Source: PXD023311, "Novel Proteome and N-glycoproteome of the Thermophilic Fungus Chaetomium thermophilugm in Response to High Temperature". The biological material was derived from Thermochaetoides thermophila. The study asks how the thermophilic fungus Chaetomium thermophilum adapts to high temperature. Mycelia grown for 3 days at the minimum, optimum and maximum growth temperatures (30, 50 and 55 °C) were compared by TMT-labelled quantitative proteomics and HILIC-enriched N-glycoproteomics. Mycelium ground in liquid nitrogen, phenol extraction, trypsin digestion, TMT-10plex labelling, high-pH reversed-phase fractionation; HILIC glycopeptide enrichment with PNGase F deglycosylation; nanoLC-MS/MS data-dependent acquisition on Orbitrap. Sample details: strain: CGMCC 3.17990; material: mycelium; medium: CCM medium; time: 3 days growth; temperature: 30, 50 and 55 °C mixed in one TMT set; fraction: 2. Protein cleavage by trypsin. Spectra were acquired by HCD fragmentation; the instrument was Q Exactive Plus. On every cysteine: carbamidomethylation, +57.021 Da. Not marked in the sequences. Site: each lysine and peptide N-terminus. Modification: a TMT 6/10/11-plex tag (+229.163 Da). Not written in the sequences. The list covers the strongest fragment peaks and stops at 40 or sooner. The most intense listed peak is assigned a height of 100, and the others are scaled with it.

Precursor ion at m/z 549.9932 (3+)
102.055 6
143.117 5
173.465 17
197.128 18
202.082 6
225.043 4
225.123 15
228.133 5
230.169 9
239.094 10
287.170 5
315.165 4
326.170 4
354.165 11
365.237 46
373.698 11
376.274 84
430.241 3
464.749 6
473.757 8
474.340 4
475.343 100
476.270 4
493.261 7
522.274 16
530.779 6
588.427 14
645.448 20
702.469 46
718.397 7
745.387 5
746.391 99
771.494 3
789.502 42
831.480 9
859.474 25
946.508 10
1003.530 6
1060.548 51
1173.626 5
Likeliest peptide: Q(-nh3)LEYLSGGLVK (more likely than not, 70%)
Peak annotations: 102.055 immonium E, 202.082 internal SGG, 228.133 internal GGL, 230.169 tag ion, 315.165 internal LSGG, 376.274 y1+, 475.343 y2+, 588.427 y3+, 645.448 y4+, 702.469 y5+, 718.397 a4+, 746.391 b4+, 771.494 y6-H2O+, 789.502 y6+, 831.480 a5+, 859.474 b5+, 946.508 b6+, 1003.530 b7+, 1060.548 b8+, 1173.626 b9+